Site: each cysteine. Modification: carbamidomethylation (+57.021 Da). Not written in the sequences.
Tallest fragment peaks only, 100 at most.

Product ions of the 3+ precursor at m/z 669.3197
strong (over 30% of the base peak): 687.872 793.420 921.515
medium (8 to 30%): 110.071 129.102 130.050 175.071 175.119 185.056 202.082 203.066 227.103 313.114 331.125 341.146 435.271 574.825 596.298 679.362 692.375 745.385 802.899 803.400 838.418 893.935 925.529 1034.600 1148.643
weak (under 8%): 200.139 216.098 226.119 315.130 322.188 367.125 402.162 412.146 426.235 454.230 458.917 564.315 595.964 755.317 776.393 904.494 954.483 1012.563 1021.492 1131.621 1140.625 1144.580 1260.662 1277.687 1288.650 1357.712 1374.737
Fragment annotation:
- 175.07: a2+
- 175.12: y1+
- 185.06: b2-H2O+
- 203.07: b2+
- 216.10: int(SQ)
- 227.10: int(PE)
- 313.11: b3-H2O+
- 315.13: int(QAD)
- 322.19: y2+
- 331.13: b3+
- 341.15: int(PEN)
- 402.16: b4+
- 435.27: y3+
- 454.23: int(PENI)
- 564.32: y4+
- 574.83: y9++
- 679.36: y11-NH3++
- 687.87: y11++
- 692.38: y5+
- 745.39: y12++
- 776.39: y6-NH3+
- 793.42: y6+
- 802.90: y13++
- 803.40: y13++ isotope
- 838.42: y14++
- 893.94: y15-NH3++
- 904.49: y7-NH3+
- 921.52: y7+
- 1034.60: y8+
- 1131.62: y9-NH3+
- 1148.64: y9+
- 1260.66: y10-NH3+
- 1277.69: y10+
- 1357.71: y11-NH3+
- 1374.74: y11+
Match: DSQADDPENIKTQELFR - almost certain
Modified residues: none | Chemical formula: C84H132N24O33 | Monoisotopic mass: 2004.9389 Da | Error: -0.8 ppm | Bond coverage: 15 of 16 | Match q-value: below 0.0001 | Protein match: Eukaryotic translation initiation factor 4 gamma 3 (EIF4G3, O43432) | Organism: Homo sapiens | Precursor neutral mass: 2004.937 Da

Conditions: Material from Homo sapiens was analysed. Proteins were cut into peptides with trypsin. These are HCD spectra.